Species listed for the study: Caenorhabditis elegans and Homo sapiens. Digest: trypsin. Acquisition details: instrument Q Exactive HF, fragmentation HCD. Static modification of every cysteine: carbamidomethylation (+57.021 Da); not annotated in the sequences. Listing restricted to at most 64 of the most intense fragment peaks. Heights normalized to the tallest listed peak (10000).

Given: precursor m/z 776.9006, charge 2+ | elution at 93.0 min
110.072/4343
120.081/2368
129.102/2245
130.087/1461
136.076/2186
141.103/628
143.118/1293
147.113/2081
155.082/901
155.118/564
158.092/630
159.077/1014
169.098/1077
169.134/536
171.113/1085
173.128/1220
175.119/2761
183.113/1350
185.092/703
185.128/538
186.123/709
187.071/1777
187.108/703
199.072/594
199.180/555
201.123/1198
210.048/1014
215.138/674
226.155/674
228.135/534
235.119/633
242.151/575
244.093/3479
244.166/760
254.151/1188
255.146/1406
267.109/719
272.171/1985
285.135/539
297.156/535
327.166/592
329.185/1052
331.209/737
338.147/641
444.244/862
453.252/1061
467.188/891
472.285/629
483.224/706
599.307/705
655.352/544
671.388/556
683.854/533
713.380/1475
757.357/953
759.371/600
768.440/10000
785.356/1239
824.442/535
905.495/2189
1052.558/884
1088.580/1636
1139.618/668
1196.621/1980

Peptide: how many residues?
A total of 15 residues.

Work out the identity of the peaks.
y1 175.119; y2 272.171; y4 472.285; y6 671.388; y7 768.440; y8 905.495; y8^2+ 453.252; y9 1052.558; y11 1196.621; y12^2+ 655.352; y13^2+ 683.854; b2 187.071; b3 244.093; b8 785.356; y1-NH3 158.092; y2-NH3 255.146; y8-H2O^2+ 444.244; b6-H2O 483.224; a2 159.077; internal-PA-CO 141.103; internal-GL-CO 143.118; internal-PA 169.098; internal-GL 171.113; internal-SI-CO 173.128; internal-SI-H2O 183.113; internal-SI 201.123; internal-GLG 228.135; internal-HP 235.119; internal-AGL 242.151; internal-FH 285.135; internal-PAQ 297.156; internal-QSI 329.185; Imm-H 110.072; Imm-F 120.081

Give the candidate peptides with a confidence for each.
DAGLGSFHPAQSIPR (99%)

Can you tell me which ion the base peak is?
The peak at m/z 768.440 is the ion y7, which here means the last 7 residues (PAQSIPR), charge 1+.

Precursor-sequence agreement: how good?
Referenced to the computed m/z of 776.8970, the error is +4.7 ppm.

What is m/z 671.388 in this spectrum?
The peak at m/z 671.388 is assigned to y6, which represents the last 6 residues (AQSIPR), charge 1+.